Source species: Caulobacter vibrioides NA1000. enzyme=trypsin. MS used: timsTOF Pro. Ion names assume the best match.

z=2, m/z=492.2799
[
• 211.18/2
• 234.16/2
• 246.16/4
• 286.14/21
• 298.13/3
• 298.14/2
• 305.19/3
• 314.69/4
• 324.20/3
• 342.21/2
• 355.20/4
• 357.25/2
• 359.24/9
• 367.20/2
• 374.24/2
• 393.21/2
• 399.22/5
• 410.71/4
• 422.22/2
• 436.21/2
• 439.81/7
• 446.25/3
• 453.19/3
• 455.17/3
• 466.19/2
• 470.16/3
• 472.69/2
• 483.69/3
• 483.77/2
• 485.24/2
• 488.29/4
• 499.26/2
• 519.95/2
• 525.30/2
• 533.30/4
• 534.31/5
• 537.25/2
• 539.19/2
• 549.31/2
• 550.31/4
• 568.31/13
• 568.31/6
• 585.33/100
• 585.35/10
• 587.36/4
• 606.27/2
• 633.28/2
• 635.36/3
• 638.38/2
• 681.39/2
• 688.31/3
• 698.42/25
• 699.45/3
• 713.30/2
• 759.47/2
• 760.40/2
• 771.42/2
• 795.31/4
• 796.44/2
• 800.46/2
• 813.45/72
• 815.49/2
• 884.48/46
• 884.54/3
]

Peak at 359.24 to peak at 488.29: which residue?
Observed 129.05, residue mass 129.04, matched to glutamate (E).

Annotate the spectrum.
y3 +AIR (359.24); y4 +E (488.29); y5 +P (585.33); y6 +L (698.42); y7 +D (813.45); y8 +A (884.48); b3 +VAD (286.14); y5-NH3 (568.31); y6-NH3 (681.39); precursor-NH3²⁺ (483.77); int. PEA (298.14)

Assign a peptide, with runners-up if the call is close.
  VADLPEAIR 99%

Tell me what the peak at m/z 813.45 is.
The ion at m/z 813.45 is y7, corresponding to the last 7 residues (DLPEAIR), charge 1+.

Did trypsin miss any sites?
There are none.